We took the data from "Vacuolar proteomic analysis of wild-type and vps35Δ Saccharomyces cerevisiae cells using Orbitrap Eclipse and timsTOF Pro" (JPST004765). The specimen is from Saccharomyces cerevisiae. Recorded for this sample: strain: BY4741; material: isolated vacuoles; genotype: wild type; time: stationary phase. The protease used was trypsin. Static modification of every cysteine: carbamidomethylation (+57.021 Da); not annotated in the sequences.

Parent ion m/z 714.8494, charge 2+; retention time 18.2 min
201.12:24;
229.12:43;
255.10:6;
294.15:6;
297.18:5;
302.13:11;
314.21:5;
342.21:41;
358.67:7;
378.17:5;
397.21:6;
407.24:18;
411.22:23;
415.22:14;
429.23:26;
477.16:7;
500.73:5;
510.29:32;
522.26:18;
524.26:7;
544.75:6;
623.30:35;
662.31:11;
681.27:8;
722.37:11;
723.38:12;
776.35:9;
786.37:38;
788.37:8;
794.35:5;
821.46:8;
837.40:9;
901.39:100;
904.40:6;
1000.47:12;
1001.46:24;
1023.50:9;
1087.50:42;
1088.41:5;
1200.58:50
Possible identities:
1. DILSVDYTDIM[+15.9949]K (confident, 99%)
Molecular formula: C62H101N13O23S; Calculated mass: 1427.6854 Da; Precursor error: -0.8 ppm; Explained intensity: 80%; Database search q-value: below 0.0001; Order not fixed by the main ion series: D1-I2, M11-K12
Peak assignments:
| m/z | ion |
|---|---|
| 901.39 | y7 |
| 1200.58 | y10 |
| 229.12 | b2 |
| 1087.50 | y9 |
| 342.21 | b3 |
| 786.37 | y6 |
| 623.30 | y5 |
| 510.29 | b5-H2O |
| 429.23 | b4 |
| 201.12 | a2 |
| 411.22 | b4-H2O |
| 522.26 | y4 |
| 407.24 | y3 |
| 415.22 | internal LSVD |
| 1000.47 | y8 |
| 722.37 | y6-CH4SO |
| 302.13 | internal SVD |
| 1023.50 | y9-CH4SO |
| 788.37 | b7-H2O |
| 294.15 | y2 |
| 378.17 | internal VDY |
| 314.21 | a3 |
| 500.73 | y8 2+ |